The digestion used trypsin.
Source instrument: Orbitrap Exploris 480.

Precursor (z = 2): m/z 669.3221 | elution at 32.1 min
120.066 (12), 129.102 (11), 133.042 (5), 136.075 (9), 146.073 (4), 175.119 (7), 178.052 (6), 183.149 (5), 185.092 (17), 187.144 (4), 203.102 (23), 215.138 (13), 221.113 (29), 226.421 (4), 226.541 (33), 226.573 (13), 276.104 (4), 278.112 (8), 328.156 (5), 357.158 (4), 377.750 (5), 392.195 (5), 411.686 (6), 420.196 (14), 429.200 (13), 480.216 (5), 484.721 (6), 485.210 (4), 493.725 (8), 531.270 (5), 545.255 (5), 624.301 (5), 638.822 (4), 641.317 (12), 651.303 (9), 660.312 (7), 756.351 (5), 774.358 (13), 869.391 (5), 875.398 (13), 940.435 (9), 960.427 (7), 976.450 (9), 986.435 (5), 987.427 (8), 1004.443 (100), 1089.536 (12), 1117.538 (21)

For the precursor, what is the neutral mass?
1336.630 Da; that is (m/z − 1.00728) times 2.

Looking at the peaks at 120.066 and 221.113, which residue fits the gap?
Gap of 101.047 observed, consistent with residue mass 101.048 for threonine (T).

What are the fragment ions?
120.066  y1
221.113  y2
545.255  b4
774.358  b6
875.398  b7
1004.443  b8
1117.538  b9
203.102  y2-H2O
328.156  b5-H2O++
756.351  b6-H2O
429.200  b7-H2O++
986.435  b8-H2O
987.427  b8-NH3
493.725  b8-H2O++
133.042  a1
976.450  a8
1089.536  a9
660.312  parent-H2O++
187.144  int. IT-CO
215.138  int. IT

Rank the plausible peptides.
C[+57.0215]LRDQTTEITT
Posterior probability: 99%

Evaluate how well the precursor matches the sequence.
The theoretical value, m/z 669.3219, yields a relative error of +0.3 ppm.

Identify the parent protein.
Ig-like domain (Group 3) (CBS1_04245, A0ABX5QRR5), residues 191 to 201.

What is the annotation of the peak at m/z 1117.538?
m/z 1117.538 is due to b9, that is, the first 9 residues (CLRDQTTEI), charge 1+.

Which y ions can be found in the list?
y1 and y2.